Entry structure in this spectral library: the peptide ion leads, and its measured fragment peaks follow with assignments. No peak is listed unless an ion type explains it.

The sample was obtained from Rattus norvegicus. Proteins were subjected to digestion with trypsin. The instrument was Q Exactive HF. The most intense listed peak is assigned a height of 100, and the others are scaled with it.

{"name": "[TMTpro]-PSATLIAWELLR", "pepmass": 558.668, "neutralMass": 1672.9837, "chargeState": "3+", "ions": [[159.092, 17, "immonium W"], [175.119, 22, "y1"], [258.124, 10, "int. AW"], [271.177, 7, "y2-NH3"], [288.203, 6, "y2"], [305.214, 10, "intact tag"], [316.129, 6, "int. WE"], [384.261, 4, "y3-NH3"], [387.166, 9, "int. AWE"], [401.287, 17, "y3"], [471.288, 5, "b2-H2O"], [489.299, 15, "b2"], [500.249, 5, "int. IAWE"], [530.330, 25, "y4"], [532.342, 5, "a3"], [542.326, 4, "b3-H2O"], [560.336, 30, "b3"], [633.389, 5, "a4"], [643.373, 73, "b4-H2O"], [661.384, 80, "b4"], [699.381, 6, "y5-NH3"], [716.409, 67, "y5"], [746.471, 9, "a5"], [756.457, 23, "b5-H2O"], [774.468, 58, "b5"], [787.446, 100, "y6"], [887.551, 7, "b6"], [900.530, 45, "y7"], [958.590, 6, "b7"], [1013.615, 8, "y8"]]}
Estimated probability: 99%

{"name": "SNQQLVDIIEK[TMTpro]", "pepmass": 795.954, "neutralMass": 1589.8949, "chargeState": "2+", "ions": [[185.056, 7, "b2-NH3"], [202.082, 22, "b2"], [214.155, 5, "int. QL-CO"], [242.150, 9, "int. QL"], [243.109, 8, "int. NQ"], [257.124, 29, "int. QQ"], [305.214, 17, "intact tag"], [312.130, 5, "b3-H2O"], [313.114, 23, "b3-NH3"], [328.186, 10, "int. LVD"], [330.141, 34, "b3"], [370.208, 7, "int. QQL"], [371.167, 8, "int. NQQ"], [440.189, 5, "b4-H2O"], [441.173, 19, "b4-NH3"], [451.320, 70, "y1"], [456.244, 5, "int. QLVD"], [458.199, 35, "b4"], [543.288, 5, "a5"], [553.273, 7, "b5-H2O"], [554.256, 16, "b5-NH3"], [562.352, 12, "y2-H2O"], [571.283, 25, "b5"], [580.362, 91, "y2"], [653.325, 7, "b6-NH3"], [670.352, 5, "b6"], [693.446, 100, "y3"], [806.530, 45, "y4"], [903.544, 7, "y5-H2O"], [921.557, 96, "y5"], [1020.626, 58, "y6"], [1133.710, 22, "y7"], [1261.770, 4, "y8"]]}
Estimated probability: 99%

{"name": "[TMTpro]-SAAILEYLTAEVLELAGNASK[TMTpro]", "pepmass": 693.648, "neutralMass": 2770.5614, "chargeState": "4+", "ions": [[136.076, 46, "immonium Y"], [172.071, 3, "int. GN"], [173.092, 4, "int. TA"], [201.087, 4, "int. AE"], [213.159, 2, "int. VL"], [215.139, 5, "int. LT"], [243.109, 3, "int. AGN"], [243.134, 16, "int. LE"], [293.113, 2, "int. EY"], [300.155, 4, "int. AEV"], [302.134, 7, "int. TAE"], [305.214, 3, "intact tag"], [342.202, 4, "int. EVL"], [356.218, 4, "int. ILE"], [392.246, 2, "b1"], [401.202, 4, "int. TAEV"], [413.239, 2, "int. AEVL"], [415.219, 3, "int. LTAE"], [451.319, 25, "y1"], [463.283, 5, "b2"], [534.320, 40, "b3"], [538.351, 54, "y2"], [609.389, 18, "y3"], [619.409, 4, "a4"], [647.404, 95, "b4"], [706.404, 2, "y4-NH3"], [723.432, 11, "y4"], [760.488, 55, "b5"], [763.426, 10, "y5-NH3"], [780.452, 37, "y5"], [834.463, 8, "y6-NH3"], [851.489, 23, "y6"], [861.534, 3, "a6"], [889.530, 100, "b6"], [947.547, 3, "y7-NH3"], [964.574, 10, "y7"], [1024.598, 3, "a7"], [1052.594, 31, "b7"], [1076.592, 2, "y8-NH3"], [1093.617, 6, "y8"], [1165.678, 11, "b8"], [1206.700, 4, "y9"], [1248.714, 11, "b9-H2O"], [1266.725, 10, "b9"], [1319.752, 16, "b10-H2O"], [1448.793, 8, "b11-H2O"], [1466.803, 3, "b11"], [1547.863, 8, "b12-H2O"], [1660.945, 2, "b13-H2O"]]}
Estimated probability: 99%